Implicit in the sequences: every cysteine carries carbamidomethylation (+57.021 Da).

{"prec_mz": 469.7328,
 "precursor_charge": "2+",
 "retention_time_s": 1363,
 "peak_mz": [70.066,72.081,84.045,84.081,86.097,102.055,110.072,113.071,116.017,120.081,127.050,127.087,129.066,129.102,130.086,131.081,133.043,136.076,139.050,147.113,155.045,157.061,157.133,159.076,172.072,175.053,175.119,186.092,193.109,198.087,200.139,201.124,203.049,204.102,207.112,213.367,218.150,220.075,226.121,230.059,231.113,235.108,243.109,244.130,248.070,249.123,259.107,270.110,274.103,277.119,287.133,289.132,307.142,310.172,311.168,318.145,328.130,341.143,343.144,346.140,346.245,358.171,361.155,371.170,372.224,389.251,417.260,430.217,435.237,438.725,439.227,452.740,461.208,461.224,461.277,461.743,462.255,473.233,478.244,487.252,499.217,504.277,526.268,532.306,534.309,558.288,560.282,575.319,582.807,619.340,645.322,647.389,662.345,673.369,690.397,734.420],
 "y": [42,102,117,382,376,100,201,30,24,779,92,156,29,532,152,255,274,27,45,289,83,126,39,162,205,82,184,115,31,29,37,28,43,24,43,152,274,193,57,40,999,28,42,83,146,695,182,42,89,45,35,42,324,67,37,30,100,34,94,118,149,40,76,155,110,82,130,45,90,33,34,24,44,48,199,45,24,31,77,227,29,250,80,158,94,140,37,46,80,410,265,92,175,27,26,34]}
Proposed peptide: EFSADK[Carbamyl]AK
How sure: 90%
Mods: carbamylation on K6
Chemical formula: C40H63N11O15
Calculated mass: 937.4505 Da
Precursor error: +0.6 ppm
Share of listed intensity explained: 41%
Cleavages seen: 6 of 7
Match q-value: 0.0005
Source protein: EF-hand domain-containing protein (DPMN_065613, A0A9D3YSH6)
Taxon: Dreissena polymorpha
Stretches of unproven order: E1-F2
Labelled peaks: [(84.045, "E-H2O immonium"), (84.081, "K-NH3 immonium"), (102.055, "a1+"), (120.081, "F immonium"), (129.102, "y1-H2O+"), (130.086, "y1-NH3+"), (147.113, "y1+"), (200.139, "y2-H2O+"), (201.124, "y2-NH3+"), (218.150, "y2+"), (244.130, "y4-NH3++"), (249.123, "a2+"), (259.107, "b2-H2O+"), (274.103, "internal SAD"), (277.119, "b2+"), (346.140, "b3-H2O+"), (358.171, "internal ADK[Carbamyl]"), (372.224, "y3-NH3+"), (389.251, "y3+"), (461.224, "precursor-NH3++"), (487.252, "y4-NH3+"), (504.277, "y4+"), (558.288, "y5-NH3+"), (575.319, "y5+"), (645.322, "y6-NH3+"), (662.345, "y6+")]

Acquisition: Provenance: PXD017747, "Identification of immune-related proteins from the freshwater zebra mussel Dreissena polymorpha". The sample was sourced from Dreissena polymorpha. Digestion was done with trypsin. Mass spectrometer used: Q Exactive HF.